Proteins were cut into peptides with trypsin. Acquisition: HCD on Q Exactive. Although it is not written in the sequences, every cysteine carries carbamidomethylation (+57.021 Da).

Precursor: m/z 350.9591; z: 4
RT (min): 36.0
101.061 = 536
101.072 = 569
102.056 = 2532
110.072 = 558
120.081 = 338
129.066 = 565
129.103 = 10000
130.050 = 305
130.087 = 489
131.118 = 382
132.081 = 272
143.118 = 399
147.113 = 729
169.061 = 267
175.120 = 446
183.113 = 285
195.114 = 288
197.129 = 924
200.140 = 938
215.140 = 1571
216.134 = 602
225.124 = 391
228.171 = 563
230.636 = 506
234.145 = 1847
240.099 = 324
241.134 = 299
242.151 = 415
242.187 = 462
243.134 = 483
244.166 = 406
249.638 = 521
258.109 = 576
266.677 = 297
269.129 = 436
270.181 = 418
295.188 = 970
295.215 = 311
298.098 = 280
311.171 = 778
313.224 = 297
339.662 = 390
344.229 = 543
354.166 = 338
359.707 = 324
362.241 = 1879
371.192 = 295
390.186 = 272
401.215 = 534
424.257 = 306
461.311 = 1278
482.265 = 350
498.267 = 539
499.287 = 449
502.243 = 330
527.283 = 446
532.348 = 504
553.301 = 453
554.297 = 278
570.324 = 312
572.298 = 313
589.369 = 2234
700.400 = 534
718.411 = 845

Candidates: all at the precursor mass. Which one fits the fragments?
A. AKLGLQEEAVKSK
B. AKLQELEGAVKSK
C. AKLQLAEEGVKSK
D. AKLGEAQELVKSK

Choice B, AKLQELEGAVKSK. Series b and y, matched ions: 8 for A, 14 for B, 6 for C and 8 for D.

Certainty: 0.99
Identified fragments:
147.113  y1 +K
234.145  y2 +S
362.241  y3 +K
461.311  y4 +V
532.348  y5 +A
266.677  y5²⁺
589.369  y6 +G
295.188  y6²⁺
197.129  y6³⁺
718.411  y7 +E
359.707  y7²⁺
200.140  b2 +AK
313.224  b3 +L
570.324  b5 +QE
129.103  y1-H2O
130.087  y1-NH3
216.134  y2-H2O
344.229  y3-H2O
700.400  y7-H2O
183.113  b2-NH3
295.215  b3-H2O
424.257  b4-NH3
553.301  b5-NH3
240.099  int EGA-H2O
258.109  int EGA
371.192  int LQE
499.287  int KLQE
101.072  immonium Q
102.056  immonium E